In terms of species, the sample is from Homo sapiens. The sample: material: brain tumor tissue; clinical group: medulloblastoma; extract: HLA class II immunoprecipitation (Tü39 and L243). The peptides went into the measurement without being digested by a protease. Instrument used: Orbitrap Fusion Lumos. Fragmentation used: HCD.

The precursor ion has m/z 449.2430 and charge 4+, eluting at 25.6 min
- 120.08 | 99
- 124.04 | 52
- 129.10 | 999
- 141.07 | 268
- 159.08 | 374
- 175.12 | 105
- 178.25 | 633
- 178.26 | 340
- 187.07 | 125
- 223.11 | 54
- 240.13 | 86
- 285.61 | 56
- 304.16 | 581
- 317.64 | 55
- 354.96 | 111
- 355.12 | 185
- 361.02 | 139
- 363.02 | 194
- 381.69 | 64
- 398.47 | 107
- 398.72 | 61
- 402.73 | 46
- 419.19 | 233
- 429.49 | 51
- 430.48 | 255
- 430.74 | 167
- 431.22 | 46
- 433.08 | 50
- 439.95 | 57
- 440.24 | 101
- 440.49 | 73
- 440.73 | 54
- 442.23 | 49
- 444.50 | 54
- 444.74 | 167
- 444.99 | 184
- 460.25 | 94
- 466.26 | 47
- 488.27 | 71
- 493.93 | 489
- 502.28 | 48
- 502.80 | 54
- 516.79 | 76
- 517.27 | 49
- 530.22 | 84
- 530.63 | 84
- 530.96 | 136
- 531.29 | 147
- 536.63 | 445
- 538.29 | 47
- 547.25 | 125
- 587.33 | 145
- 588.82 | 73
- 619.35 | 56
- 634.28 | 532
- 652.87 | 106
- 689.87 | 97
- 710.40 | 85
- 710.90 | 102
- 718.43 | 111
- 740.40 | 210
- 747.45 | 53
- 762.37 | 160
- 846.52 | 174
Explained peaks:
175.12,y1 +R
304.16,y2 +E
419.19,y3 +D
547.25,y4 +Q
634.28,y5 +S
317.64,y5^2
762.37,y6 +K
381.69,y6^2
431.22,y7^2 +V
538.29,y9^2 +TL
689.87,y11^2 +FR
460.25,y11^3
740.40,y12^2 +T
493.93,y12^3
536.63,y13^3 +K
402.73,y13^4
187.07,b2 +GE
516.79,b9^2
530.22,y4-NH3
159.08,a2
444.74,precursor-H2O^4
444.99,precursor-NH3^4
120.08,F immonium
Likeliest peptide: GEKTFRTLVKSQDER 99%
Monoisotopic mass: 1792.9432 Da
Error: -0.1 ppm
Share of listed intensity explained: 44%
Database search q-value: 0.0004
Source protein: Voltage-dependent calcium channel subunit alpha-2/delta-1 (CACNA2D1, P54289)
Position in protein: 584-598
Protein's organism: Homo sapiens
Neutral mass: 1792.943 Da
Residues the ladder does not order: G1-E2, F5-R6, T7-L8